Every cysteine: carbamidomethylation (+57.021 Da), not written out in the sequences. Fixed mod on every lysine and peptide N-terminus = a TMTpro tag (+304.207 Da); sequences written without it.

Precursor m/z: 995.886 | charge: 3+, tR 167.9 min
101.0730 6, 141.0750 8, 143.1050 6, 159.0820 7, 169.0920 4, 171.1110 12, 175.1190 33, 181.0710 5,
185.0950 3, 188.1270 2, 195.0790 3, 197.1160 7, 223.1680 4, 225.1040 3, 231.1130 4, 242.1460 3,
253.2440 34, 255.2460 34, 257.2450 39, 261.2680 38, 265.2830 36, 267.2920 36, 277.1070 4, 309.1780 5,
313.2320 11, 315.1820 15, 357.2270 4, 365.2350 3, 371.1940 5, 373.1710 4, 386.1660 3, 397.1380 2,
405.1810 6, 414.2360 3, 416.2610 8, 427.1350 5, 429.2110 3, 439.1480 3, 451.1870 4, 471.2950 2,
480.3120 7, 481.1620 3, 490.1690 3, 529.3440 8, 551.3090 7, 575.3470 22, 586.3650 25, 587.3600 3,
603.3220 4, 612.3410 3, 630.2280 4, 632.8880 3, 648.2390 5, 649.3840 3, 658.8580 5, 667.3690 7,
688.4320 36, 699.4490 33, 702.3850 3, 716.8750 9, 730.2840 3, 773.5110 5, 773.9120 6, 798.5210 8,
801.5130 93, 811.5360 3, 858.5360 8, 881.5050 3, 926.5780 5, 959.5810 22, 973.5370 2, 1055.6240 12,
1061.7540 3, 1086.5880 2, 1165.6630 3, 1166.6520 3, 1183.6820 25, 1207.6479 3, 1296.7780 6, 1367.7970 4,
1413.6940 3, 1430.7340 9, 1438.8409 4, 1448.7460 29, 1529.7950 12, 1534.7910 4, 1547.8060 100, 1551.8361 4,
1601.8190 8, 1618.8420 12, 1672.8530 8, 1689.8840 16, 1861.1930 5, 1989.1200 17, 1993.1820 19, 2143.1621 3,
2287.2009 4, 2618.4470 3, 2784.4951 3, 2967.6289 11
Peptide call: AAQLIGTCSQNVAAIQEQVLGLGALR (confidence 0.99)
Modified residues: only the fixed ones
Monoisotopic mass: 2984.6402 Da
Share of listed intensity explained: 53%
Order not fixed by the main ion series: A1-Q3, C8-N11, G23-L25
Ion assignments: 171.11 -> internal IG, 175.12 -> y1, 371.19 -> internal IQE, 386.17 -> internal QEQ, 416.26 -> y4, 429.21 -> internal SQNV, 490.17 -> internal CSQN, 529.34 -> y5, 575.35 -> b3, 586.37 -> y6, 688.43 -> b4, 699.45 -> y7, 798.52 -> y8, 801.51 -> b5, 858.54 -> b6, 881.51 -> y17-H2O 2+, 926.58 -> y9, 959.58 -> b7, 1055.62 -> y10, 1165.66 -> y11-H2O, 1166.65 -> y11-NH3, 1183.68 -> y11, 1296.78 -> y12, 1367.80 -> y13, 1430.73 -> b11-H2O, 1438.84 -> y14, 1448.75 -> b11, 1529.80 -> b12-H2O, 1547.81 -> b12, 1601.82 -> b13-NH3, 1618.84 -> b13, 1672.85 -> b14-NH3, 1689.88 -> b14, 2287.20 -> b19

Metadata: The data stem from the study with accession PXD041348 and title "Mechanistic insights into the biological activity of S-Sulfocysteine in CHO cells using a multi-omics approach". Sample species: Cricetulus griseus. The sample: run type: fraction series; strain: CHO-K1 GS; material: cells; extract: tryptic peptides, high pH reversed-phase fraction; fraction: fraction 4. The protease used was trypsin. Instrument: timsTOF Pro.